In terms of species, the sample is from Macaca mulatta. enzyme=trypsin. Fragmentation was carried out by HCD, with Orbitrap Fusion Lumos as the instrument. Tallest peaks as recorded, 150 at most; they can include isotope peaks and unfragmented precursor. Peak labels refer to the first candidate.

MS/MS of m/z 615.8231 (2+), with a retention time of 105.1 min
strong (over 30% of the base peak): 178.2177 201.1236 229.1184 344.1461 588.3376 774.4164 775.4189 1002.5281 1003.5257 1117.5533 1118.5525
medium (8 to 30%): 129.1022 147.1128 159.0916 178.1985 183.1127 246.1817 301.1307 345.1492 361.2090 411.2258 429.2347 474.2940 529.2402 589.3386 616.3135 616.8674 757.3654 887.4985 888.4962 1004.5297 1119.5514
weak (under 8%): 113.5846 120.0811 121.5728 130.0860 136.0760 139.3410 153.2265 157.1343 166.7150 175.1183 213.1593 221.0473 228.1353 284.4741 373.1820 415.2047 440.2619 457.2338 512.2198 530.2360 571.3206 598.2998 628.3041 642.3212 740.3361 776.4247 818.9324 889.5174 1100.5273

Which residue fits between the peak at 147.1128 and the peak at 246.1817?
Delta = 99.0689; match: valine (V) (residue mass 99.0684).

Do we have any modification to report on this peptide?
No, nothing to report.

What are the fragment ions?
y_6 (774.4164), b_3 (344.1461), y_9 (1117.5533), y_8 (1002.5281), y_6 isotope (775.4189), a_2 (201.1236), b_2 (229.1184), y_9 isotope (1118.5525), y_5 (588.3376), y_8 isotope (1003.5257), y_7 (887.4985), y_2 (246.1817), y_1-H2O (129.1022), y_3 (361.2090), internal DIWN (529.2402), y_1 (147.1128), b_3 isotope (345.1492), y_4 (474.2940), a_4 (429.2347), immonium W (159.0916), y_7 isotope (888.4962), y_8 2nd isotope (1004.5297), y_9 2nd isotope (1119.5514), internal WN (301.1307), y_5 isotope (589.3386), y_6 2nd isotope (776.4247), y_9-NH3 (1100.5273), y_1-NH3 (130.0860), internal NL (228.1353), b_4 (457.2338)

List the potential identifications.
IDDIWNLDVK 0.99

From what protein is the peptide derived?
Apolipoprotein B-100 (APOB, F7CEU1), residues 3534 to 3543; the same sequence is also encoded elsewhere (other genes: 1).

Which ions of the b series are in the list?
b2, b3 and b4.

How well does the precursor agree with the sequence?
The mass error is +2.0 ppm, as the calculated m/z is 615.8219.